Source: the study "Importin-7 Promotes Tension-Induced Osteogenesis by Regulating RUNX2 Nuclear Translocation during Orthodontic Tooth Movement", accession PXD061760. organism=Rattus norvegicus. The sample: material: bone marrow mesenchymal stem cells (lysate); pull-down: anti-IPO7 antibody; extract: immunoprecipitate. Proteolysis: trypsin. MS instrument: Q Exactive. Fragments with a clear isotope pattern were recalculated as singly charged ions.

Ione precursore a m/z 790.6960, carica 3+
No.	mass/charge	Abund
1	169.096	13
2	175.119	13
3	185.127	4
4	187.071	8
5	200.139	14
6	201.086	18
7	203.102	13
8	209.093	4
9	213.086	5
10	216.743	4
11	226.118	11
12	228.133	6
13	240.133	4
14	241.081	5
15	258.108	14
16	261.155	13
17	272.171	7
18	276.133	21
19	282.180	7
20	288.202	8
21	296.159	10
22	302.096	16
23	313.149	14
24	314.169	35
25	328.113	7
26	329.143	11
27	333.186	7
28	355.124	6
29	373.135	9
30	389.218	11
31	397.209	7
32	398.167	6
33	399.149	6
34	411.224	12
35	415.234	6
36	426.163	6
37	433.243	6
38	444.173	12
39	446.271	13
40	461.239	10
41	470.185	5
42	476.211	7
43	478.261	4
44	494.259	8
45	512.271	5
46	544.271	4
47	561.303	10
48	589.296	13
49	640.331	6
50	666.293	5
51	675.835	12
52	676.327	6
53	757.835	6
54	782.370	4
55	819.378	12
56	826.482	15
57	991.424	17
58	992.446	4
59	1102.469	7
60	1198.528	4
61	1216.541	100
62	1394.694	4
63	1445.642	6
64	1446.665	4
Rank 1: ADDAAAPALETQPQGDEEDIASR
ID confidence: 99%
Mods: none
Formula: C96H152N28O42
Precursor mass error: +1.8 ppm
From protein: SPARC related modular calcium binding 2 (Smoc2, B5DF75)
Position in protein: 170-192
Measured neutral mass: 2369.066 Da
Residues the ladder does not order: A1-D2, A6-E10, T11-Q12, P13-Q14, G15-D16, A21-S22
Labelled peaks: y1 at 175.119, y3 at 333.186, y4 at 446.271, y5 at 561.303, y7 at 819.378, y9 at 991.424, y11 at 1216.541, y13 at 1445.642, b2 at 187.071, b3 at 302.096, b4 at 373.135, b5 at 444.173, y5-NH3 at 544.271, y10-NH3 at 1102.469, y11-H2O at 1198.528, b4-H2O at 355.124, b5-H2O at 426.163, internal-AAP at 240.133, internal-DAA at 258.108, internal-PAL at 282.180, internal-ALE-H2O at 296.159, internal-ALE at 314.169, internal-DAAA at 329.143, internal-PQGD at 398.167, internal-PALE at 411.224, internal-PALET at 512.271, internal-PALETQ at 640.331